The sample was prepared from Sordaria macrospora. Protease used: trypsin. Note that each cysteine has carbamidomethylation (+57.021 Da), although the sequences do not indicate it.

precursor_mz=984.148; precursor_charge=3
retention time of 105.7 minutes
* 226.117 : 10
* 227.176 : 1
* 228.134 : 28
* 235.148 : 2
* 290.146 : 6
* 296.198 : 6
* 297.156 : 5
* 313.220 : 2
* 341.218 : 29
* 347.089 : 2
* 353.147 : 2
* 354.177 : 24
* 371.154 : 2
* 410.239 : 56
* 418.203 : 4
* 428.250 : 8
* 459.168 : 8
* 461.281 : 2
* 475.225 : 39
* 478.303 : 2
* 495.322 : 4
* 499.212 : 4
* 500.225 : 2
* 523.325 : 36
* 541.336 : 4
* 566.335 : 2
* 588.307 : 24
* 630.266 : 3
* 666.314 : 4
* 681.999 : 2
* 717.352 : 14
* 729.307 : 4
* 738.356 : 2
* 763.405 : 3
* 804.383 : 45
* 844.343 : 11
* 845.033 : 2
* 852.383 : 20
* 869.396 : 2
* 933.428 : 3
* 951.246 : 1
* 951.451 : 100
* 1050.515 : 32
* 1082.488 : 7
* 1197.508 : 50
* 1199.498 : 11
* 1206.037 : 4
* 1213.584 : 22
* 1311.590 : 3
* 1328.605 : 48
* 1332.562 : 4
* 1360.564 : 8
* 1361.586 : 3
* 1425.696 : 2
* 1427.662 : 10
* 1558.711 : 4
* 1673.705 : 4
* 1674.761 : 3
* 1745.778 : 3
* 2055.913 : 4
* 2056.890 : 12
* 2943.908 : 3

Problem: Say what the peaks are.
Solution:
- 290.146: y2
- 418.203: y3
- 475.225: y4
- 588.307: y5
- 717.352: y6
- 804.383: y7
- 951.451: y8
- 1050.515: y9
- 1213.584: y10
- 1328.605: y11
- 1427.662: y12
- 1558.711: y13
- 228.134: b2
- 341.218: b3
- 428.250: b4
- 541.336: b5
- 1311.590: y11-NH3
- 410.239: b4-H2O
- 523.325: b5-H2O
- 313.220: a3
- 226.117: internal-PQ
- 227.176: internal-LI
- 354.177: internal-PQQ
- 499.212: internal-PSQAD

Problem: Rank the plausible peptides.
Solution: NLISIPQQPSQADMVDYVFSELGQDR (confidence 99%)

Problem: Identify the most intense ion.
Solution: What appears at m/z 951.451 is y8, namely the last 8 residues (FSELGQDR), charge 1+.

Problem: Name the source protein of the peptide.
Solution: Armadillo repeat-containing protein 8 (SMACR_02425, A0A8S8ZQN9), residues 849 to 874.

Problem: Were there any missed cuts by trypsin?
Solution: None present.